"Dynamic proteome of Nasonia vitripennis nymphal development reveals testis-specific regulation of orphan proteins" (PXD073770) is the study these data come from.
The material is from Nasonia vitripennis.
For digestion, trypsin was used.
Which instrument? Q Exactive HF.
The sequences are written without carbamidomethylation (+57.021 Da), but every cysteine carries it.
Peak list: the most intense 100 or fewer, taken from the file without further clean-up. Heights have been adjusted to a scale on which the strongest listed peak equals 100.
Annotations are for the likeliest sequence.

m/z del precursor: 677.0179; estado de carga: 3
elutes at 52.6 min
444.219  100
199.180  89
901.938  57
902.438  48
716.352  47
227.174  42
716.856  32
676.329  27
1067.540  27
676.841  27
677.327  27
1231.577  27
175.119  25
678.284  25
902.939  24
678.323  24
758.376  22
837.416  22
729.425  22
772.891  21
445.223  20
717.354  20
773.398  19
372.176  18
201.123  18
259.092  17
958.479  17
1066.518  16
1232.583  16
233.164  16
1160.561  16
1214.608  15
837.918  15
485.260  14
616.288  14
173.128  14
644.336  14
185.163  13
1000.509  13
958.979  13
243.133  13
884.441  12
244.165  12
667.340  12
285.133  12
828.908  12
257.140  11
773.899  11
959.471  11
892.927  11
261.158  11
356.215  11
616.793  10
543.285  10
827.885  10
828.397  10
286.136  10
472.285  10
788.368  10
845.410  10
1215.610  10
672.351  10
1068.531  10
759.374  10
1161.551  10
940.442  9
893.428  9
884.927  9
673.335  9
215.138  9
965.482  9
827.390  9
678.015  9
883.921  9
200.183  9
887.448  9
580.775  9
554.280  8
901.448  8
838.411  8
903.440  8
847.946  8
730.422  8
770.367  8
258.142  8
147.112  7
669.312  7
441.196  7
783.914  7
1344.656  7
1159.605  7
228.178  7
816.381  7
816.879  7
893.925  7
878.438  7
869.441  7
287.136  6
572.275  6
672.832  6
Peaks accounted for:
y(1) +R 175.119
y(4) +PGD 444.219
y(5) +V 543.285
y(6) +T 644.336
y(7) +N 758.376
y(9) +NK 1000.509
y(10) +C 1160.561
y(10)^2 580.775
y(11) +A 1231.577
y(11)^2 616.288
y(12) +I 1344.656
y(12)^2 672.832
y(13)^2 +S 716.352
y(14)^2 +I 772.891
y(15)^2 +E 837.416
y(16)^2 +E 901.938
y(17)^2 +L 958.479
b(2) +IL 227.174
b(3) +E 356.215
b(4) +E 485.260
y(8)-17 869.441
y(10)-17^2 572.275
y(15)-18^2 828.397
y(15)-17^2 828.908
y(16)-18^2 892.927
a(2) 199.180
internal-IS-28 173.128
internal-IS 201.123
internal-LE-28 215.138
internal-LE 243.133
internal-EE 259.092
internal-LEE 372.176
a(2) 13C 200.183
b(2) 13C 228.178
y(4) 13C 445.223
y(11)^2 13C 616.793
y(12)^2 13C 673.335
y(13)^2 13C 716.856
y(13)^2 13C2 717.354
y(7) 13C 759.374
y(14)^2 13C 773.398
y(14)^2 13C2 773.899
y(15)^2 13C 837.918
y(16)-18^2 13C 893.428
y(16)-18^2 13C2 893.925
y(16)^2 13C 902.438
y(16)^2 13C2 902.939
y(16)^2 13C3 903.440
y(17)^2 13C 958.979
y(11) 13C 1232.583
Likeliest peptide: ILEEISIACNKNTVPGDR (confidence 99%)
Chemical formula: C85H145N25O30S | Precursor error: +0.4 ppm | Explained intensity: 63% | Bonds covered: 14 of 17 | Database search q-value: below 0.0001 | Neutral mass: 2028.032 Da